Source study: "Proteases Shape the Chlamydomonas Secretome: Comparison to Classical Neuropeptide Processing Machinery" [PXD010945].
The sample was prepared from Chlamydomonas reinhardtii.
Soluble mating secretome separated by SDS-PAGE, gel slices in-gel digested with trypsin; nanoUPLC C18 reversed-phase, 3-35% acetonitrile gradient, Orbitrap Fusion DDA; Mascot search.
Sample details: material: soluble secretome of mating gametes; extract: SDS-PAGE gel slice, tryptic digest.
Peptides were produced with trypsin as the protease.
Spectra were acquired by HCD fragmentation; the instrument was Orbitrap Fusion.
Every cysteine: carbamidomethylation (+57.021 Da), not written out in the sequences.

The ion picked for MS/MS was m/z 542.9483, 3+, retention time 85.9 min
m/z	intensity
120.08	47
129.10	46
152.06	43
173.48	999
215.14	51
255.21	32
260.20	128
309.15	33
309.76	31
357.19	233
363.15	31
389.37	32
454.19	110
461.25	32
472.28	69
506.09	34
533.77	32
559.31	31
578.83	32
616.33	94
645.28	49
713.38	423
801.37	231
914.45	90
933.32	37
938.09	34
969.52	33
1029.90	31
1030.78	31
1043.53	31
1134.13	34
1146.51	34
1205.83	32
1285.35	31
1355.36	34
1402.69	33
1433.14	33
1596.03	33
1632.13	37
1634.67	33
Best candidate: LHSFCVGLPGSPDLK
Conf.: 0.99
Also possible: -
Formula: C73H115N19O21S | Intensity explained: 45% | Protein: Asparagine synthetase [glutamine-hydrolyzing] (CHLRE_01g004300v5, A8JG07) | Protein positions: 269-283 | Species: Chlamydomonas reinhardtii | Stretches of unproven order: L1-C5, V6-G7, P12-D13, L14-K15
Assigned peaks: y2 at 260.20; y4 at 472.28; y5 at 559.31; y6 at 616.33; y7 at 713.38; y7++ at 357.19; b5 at 645.28; b7 at 801.37; b8 at 914.45; y1-H2O at 129.10; internal PGSPD at 454.19; F immonium at 120.08